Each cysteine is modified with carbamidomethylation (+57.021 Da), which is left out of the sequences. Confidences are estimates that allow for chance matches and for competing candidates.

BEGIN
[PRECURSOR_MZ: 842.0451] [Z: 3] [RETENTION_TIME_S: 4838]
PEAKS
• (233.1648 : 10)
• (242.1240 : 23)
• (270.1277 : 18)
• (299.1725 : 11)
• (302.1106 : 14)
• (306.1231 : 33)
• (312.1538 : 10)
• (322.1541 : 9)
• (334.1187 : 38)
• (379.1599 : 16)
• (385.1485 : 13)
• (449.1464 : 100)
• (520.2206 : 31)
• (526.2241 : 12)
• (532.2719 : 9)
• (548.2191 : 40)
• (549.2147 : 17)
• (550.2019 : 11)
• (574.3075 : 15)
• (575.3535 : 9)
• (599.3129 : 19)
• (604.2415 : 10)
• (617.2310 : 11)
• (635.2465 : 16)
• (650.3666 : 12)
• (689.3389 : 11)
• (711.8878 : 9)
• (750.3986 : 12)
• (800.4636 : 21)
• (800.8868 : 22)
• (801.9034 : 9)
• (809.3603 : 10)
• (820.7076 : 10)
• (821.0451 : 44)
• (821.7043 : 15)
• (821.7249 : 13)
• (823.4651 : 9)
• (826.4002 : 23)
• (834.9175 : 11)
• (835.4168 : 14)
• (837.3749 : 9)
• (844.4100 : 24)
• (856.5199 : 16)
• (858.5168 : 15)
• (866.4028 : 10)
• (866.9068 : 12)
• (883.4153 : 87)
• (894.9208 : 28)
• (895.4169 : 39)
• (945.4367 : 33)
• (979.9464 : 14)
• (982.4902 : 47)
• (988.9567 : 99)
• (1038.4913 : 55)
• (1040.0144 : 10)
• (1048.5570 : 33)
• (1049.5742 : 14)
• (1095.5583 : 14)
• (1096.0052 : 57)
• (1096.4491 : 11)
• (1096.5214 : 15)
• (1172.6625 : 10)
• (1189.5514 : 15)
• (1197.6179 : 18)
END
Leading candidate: M(+15.99)WDVSTGMCLMTLVGHDNWVR, 0.99
Protein match: Platelet-activating factor acetylhydrolase IB subunit beta (PAFAH1B1, P43034); Position in protein: 322-342; Organism: Homo sapiens; Neutral mass: 2523.113 Da; Order taken from the database: M1-W2, C9-T12, N18-R21
Peak annotations: internal WD 302.1106; a2 306.1231; b2 334.1187; b3-CH4SO 385.1485; b3 449.1464; a4 520.2206; b4 548.2191; y4 574.3075; b5-H2O 617.2310; b5 635.2465; y5 689.3389; y13++ 800.8868; y6-NH3 809.3603; precursor-CH4SO+++ 820.7076; y6 826.4002; y14++ 866.4028; y14++ M+1 866.9068; y7 883.4153; y15++ 894.9208; y15++ M+1 895.4169; y16++ 945.4367; y17-H2O++ 979.9464; y8 982.4902; y17++ 988.9567; y18++ 1038.4913; y9 1095.5583; y19++ 1096.0052

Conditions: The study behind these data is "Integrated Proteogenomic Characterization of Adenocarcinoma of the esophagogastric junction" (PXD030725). Organism of origin: Homo sapiens. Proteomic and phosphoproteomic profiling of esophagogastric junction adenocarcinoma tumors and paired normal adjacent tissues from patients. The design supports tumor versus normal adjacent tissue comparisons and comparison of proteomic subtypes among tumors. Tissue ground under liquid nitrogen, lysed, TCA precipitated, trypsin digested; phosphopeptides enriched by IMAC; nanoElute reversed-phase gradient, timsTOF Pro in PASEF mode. Conditions of this sample: material: esophagogastric junction tissue. Protein cleavage by trypsin.